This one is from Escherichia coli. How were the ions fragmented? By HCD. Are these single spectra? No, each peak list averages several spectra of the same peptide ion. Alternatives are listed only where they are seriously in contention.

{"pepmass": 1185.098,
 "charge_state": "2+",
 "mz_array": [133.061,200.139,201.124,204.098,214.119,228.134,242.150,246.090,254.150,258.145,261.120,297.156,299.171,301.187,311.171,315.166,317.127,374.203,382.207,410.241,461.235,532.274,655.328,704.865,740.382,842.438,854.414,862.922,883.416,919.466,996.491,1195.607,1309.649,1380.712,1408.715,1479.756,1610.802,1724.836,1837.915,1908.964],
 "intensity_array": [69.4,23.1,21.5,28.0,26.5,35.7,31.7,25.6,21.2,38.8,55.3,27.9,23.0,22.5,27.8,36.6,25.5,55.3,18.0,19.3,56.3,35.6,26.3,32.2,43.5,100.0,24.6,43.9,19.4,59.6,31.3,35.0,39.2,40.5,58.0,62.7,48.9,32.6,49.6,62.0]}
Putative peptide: VNTIEERPGGAANVAMNIASLGAN (confidence 99%)
PTMs: none; Monoisotopic mass: 2368.1805 Da; Bond coverage: 15 of 23; Source protein: Bifunctional protein HldE (hldE, P76658); Residues: 43-66; Species: Escherichia coli
Peak annotations:
y(1)	133.061
internal NI-CO	200.139
internal SL	201.124
y(2)	204.098
b(2)	214.119
internal NI	228.134
internal LGA	242.150
internal MN	246.090
internal SLG	258.145
y(3)	261.120
b(3)-H2O	297.156
internal NIA	299.171
b(3)	315.166
internal AMN	317.127
y(4)	374.203
b(4)-H2O	410.241
y(5)	461.235
y(6)	532.274
b(13)^2	655.328
b(14)^2	704.865
b(15)^2	740.382
b(7)	842.438
b(17)-NH3^2	854.414
b(17)^2	862.922
b(18)^2	919.466
b(12)	1195.607
b(13)	1309.649
a(14)	1380.712
b(14)	1408.715
b(15)	1479.756
b(16)	1610.802
b(17)	1724.836
b(18)	1837.915
b(19)	1908.964